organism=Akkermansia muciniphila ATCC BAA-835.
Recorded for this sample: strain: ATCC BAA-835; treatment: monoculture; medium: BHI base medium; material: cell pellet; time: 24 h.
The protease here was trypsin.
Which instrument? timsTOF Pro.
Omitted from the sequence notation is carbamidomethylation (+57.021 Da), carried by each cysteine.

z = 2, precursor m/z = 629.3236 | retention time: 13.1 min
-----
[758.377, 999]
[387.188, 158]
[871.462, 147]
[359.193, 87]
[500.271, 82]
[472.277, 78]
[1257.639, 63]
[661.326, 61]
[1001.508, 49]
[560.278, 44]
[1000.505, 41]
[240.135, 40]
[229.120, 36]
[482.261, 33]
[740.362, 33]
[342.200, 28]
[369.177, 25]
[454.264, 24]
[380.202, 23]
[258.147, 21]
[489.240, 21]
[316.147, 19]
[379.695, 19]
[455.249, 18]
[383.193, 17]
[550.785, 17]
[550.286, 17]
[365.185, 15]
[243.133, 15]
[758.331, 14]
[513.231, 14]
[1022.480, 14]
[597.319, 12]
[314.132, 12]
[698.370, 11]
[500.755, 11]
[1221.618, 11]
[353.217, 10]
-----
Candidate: ASVELPTAQDAR
Estimated probability: 0.99
Elemental formula: C52H88N16O20; Error: -2.7 ppm; Explained intensity: 93%; Bonds covered: 7 of 11; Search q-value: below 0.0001; Protein: Alpha-2-macroglobulin domain protein (Amuc_1565, B2ULJ9); Protein positions: 890-901; Precursor neutral mass: 1256.633 Da
Labelled peaks: y7 758.377, b4 387.188, y8 871.462, a4 359.193, b5 500.271, a5 472.277, precursor 1257.639, y6 661.326, y9 iso1 1001.508, y5 560.278, y9 1000.505, b3-H2O 240.135, int VE 229.120, b5-H2O 482.261, y7-H2O 740.362, int VEL 342.200, b4-H2O 369.177, b3 258.147, y4 489.240, int SVE 316.147, y7++ 379.695, y10++ iso1 550.785, y10++ 550.286, int EL 243.133, int PTAQD 513.231, b6 597.319, b7 698.370, y9++ 500.755